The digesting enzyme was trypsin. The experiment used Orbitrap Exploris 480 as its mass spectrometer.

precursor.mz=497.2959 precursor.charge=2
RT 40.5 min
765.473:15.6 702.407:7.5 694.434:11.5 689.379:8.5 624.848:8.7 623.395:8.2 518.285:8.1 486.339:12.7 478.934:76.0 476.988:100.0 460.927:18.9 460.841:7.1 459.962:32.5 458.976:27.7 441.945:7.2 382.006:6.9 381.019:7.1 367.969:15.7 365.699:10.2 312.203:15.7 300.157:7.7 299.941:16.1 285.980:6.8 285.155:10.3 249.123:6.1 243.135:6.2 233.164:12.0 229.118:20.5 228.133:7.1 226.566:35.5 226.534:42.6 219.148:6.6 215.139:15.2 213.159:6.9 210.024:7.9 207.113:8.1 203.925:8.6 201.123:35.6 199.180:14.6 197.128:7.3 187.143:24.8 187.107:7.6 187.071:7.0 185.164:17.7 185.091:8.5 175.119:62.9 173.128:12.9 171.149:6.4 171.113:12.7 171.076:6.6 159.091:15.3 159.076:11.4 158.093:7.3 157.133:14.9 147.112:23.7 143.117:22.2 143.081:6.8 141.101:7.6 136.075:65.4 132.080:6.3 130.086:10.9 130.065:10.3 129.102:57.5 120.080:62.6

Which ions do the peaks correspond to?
{"175.119": "y1", "486.339": "y4", "623.395": "y5", "312.203": "y5++", "694.434": "y6", "765.473": "y7", "229.118": "b2", "300.157": "b3", "158.093": "y1-NH3", "201.123": "a2"}

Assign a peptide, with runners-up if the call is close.
- DLAAHLVVR - 0.98

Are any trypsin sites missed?
It has none.

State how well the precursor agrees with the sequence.
Since the calculated m/z is 497.2956, the error works out to +0.5 ppm.